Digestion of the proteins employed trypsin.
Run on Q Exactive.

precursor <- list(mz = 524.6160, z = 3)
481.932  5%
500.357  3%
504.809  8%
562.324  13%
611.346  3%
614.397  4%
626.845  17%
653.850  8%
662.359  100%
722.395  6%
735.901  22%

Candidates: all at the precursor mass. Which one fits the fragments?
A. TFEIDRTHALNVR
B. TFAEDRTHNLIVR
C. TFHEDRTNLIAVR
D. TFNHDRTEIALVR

The peptide is TFAEDRTHNLIVR (B). How many b and y ions does each candidate match? 2 for A, 7 for B, 2 for C and 2 for D.

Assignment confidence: 99%
Fragment annotation: 500.357 [y4] | 614.397 [y5] | 504.809 [y8^2+] | 562.324 [y9^2+] | 626.845 [y10^2+] | 662.359 [y11^2+] | 735.901 [y12^2+] | 653.850 [y11-NH3^2+]